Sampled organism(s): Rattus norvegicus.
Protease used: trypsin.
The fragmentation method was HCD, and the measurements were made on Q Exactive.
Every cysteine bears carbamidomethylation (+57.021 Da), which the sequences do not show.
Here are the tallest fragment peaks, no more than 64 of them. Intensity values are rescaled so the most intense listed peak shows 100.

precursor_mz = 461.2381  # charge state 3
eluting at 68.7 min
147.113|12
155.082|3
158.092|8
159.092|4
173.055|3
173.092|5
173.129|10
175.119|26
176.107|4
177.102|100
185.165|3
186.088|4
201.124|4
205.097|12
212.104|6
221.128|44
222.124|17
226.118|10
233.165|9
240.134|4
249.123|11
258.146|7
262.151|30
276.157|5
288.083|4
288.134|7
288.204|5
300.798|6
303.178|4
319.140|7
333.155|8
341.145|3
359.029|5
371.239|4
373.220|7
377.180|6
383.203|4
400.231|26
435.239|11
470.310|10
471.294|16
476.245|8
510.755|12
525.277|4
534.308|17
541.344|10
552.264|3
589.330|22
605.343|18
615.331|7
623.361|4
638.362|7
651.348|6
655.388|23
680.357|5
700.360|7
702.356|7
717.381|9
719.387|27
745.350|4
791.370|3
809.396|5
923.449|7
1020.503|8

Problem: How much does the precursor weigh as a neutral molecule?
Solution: 1380.692 Da, found by subtracting 1.00728 from the m/z and multiplying the difference by 3.

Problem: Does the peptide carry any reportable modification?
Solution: No, none.

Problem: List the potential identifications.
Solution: TFIPNEKFEEK
Certainty: almost certain, 99%
Other possibilities: none

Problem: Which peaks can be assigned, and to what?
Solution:
147.113,y1
221.128,a2
249.123,b2
258.146,y2-H2O
276.157,y2
510.755,y8++
552.264,y4
680.357,y5
702.356,b6
809.396,y6
923.449,y7
1020.503,y8